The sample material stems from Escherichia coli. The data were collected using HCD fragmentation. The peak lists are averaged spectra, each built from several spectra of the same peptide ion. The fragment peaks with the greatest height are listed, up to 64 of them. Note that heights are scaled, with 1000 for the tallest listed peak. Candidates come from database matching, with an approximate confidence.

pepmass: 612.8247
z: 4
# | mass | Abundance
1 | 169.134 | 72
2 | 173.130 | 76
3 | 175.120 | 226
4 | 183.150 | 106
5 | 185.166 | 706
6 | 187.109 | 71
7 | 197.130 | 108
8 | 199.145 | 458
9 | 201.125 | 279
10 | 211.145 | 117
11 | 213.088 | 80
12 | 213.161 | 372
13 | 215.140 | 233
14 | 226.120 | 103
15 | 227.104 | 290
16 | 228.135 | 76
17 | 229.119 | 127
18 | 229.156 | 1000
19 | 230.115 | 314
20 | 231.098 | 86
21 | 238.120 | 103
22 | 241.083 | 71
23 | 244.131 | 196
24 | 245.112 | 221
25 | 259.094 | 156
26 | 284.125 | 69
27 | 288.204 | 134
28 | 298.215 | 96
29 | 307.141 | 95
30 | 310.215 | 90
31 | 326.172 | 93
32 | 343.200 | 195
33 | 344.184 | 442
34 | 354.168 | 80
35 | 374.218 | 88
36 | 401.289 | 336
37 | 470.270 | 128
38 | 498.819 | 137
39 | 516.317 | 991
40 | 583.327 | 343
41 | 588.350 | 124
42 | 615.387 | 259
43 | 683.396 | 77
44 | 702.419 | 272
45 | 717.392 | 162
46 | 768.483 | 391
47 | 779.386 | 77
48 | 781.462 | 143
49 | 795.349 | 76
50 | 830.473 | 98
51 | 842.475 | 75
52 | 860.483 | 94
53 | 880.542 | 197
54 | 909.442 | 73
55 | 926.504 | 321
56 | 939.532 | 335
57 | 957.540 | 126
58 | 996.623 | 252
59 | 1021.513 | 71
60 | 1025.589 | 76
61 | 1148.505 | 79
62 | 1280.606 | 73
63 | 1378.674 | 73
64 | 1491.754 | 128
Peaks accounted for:
175.12: y1
185.17: a2
213.16: b2
288.20: y2
343.20: y6-NH3^2+
401.29: y3
470.27: y9-H2O^2+
516.32: y4
615.39: y5
702.42: y6
842.48: y8-H2O
860.48: y8
939.53: y9-H2O
957.54: y9
1378.67: b11
1491.75: b12
Match: VLEELEDWLHNLPGTSVDILR
Reliability: near certain
PTMs: none
Calculated mass: 2447.2696 Da
Share of listed intensity explained: 35%
Bond coverage: 10 of 20
Protein: Protein YeeZ (yeeZ, P0AD12)
Residues: 138-158
Order taken from the database: V1-L2, E3-N11, G14-T15